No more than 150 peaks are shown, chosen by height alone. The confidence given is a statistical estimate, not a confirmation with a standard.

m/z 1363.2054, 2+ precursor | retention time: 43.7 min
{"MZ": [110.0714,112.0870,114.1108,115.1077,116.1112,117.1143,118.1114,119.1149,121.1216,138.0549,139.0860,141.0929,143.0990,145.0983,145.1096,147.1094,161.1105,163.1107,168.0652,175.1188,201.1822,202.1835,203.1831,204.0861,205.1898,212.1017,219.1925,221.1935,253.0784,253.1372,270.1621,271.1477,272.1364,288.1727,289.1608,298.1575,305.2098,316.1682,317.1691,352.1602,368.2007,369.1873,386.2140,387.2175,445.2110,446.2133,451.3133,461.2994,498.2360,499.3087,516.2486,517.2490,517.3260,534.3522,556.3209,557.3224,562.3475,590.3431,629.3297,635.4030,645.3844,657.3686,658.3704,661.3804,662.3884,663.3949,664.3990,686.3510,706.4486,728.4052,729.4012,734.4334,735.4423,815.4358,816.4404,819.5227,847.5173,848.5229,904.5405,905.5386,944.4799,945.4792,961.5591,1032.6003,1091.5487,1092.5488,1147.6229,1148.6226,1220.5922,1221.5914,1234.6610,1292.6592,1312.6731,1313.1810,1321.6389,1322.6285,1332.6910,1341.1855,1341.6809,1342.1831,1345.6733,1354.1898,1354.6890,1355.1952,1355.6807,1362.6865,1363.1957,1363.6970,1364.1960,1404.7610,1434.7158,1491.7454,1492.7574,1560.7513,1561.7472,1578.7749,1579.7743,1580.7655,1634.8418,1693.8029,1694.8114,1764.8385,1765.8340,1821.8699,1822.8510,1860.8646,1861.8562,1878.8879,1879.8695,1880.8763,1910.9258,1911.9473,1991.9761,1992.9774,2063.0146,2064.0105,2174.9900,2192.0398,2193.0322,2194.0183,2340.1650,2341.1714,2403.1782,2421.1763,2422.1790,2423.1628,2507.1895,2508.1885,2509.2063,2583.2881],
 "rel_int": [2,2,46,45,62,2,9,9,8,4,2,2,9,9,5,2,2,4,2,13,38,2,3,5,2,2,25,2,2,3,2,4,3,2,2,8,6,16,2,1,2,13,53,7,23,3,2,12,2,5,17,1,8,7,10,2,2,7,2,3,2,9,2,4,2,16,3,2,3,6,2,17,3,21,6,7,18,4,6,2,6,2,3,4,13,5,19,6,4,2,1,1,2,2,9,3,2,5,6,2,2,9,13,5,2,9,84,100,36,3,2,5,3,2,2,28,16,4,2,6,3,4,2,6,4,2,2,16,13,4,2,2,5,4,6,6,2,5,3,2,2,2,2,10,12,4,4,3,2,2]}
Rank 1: TK[iTRAQ8plex]EALGGADSGLTEFESATGIPNR
Est. probability: 99%
Mods: an iTRAQ 8-plex tag on K2 | Chemical formula: C109[13C]7H189N32[15N]O42 | Calculated monoisotopic mass: 2724.3873 Da | Cleavages seen: 22 of 23 | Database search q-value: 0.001 | Residues whose order the peaks leave open: G20-I21
Identified fragments: 1363.6970 -> prec(2+)+i | 1363.1957 -> prec(2+) | 116.1112 -> tag reporter | 386.2140 -> y3 | 114.1108 -> tag reporter | 115.1077 -> tag reporter | 1364.1960 -> prec(2+)+2i | 1578.7749 -> y15 | 815.4358 -> y8 | 1147.6229 -> b9 | 847.5173 -> b5 | 734.4334 -> b4 | 1579.7743 -> y15+i | 1878.8879 -> y19 | 663.3949 -> b3 | 369.1873 -> y3-NH3 | 1354.6890 -> prec-H2O(2+)+i | 175.1188 -> y1 | 1091.5487 -> y10 | 556.3209 -> y5 | 119.1149 -> tag reporter | 1354.1898 -> prec-H2O(2+) | 657.3686 -> y6 | 1321.6389 -> y12 | 118.1114 -> tag reporter | 517.3260 -> b2-NH3 | 121.1216 -> tag reporter | 534.3522 -> b2 | 819.5227 -> a5 | 387.2175 -> y3+i | 1148.6226 -> b9+i | 728.4052 -> y7 | 2063.0146 -> y21 | 1821.8699 -> y18 | 305.2098 -> cleaved tag | 1693.8029 -> y16 | 816.4404 -> y8+i | 2064.0105 -> y21+i | 904.5405 -> b6 | 944.4799 -> y9 | 1355.1952 -> prec-H2O(2+)+2i | 1991.9761 -> y20 | 2192.0398 -> y22 | 1491.7454 -> y14 | 1092.5488 -> y10+i | 1580.7655 -> y15+2i | 1992.9774 -> y20+i | 1220.5922 -> y11 | 848.5229 -> b5+i | 1032.6003 -> b8 | 1764.8385 -> y17 | 1492.7574 -> y14+i | 272.1364 -> y2-NH3 | 1404.7610 -> b12 | 2193.0322 -> y22+i | 635.4030 -> a3 | 1694.8114 -> y16+i | 961.5591 -> b7 | 735.4423 -> b4+i | 664.3990 -> b3+i | 1313.1810 -> y23(2+)+i | 1434.7158 -> y13 | 212.1017 -> internal-PN | 1221.5914 -> y11+i | 1765.8340 -> y17+i | 2341.1714 -> b21+i | 117.1143 -> tag reporter | 368.2007 -> y3-H2O | 2340.1650 -> b21 | 1634.8418 -> b14 | 562.3475 -> internal-K[iTRAQ8plex]E | 658.3704 -> y6+i | 1312.6731 -> y23(2+) | 945.4792 -> y9+i | 1861.8562 -> y19-H2O+i | 2194.0183 -> y22+2i | 1561.7472 -> y15-H2O+i | 905.5386 -> b6+i | 1560.7513 -> y15-H2O | 1860.8646 -> y19-H2O | 557.3224 -> y5+i | 112.0870 -> Imm-R-NH3 | 645.3844 -> b3-H2O | 289.1608 -> y2 | 1234.6610 -> b10

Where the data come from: Material from Penaeus vannamei was analysed. Recorded for this sample: material: hepatopancreas; treatment: white spot syndrome virus infection; time: 12 h post infection. The proteins had been digested by trypsin. Instrument | Q Exactive HF.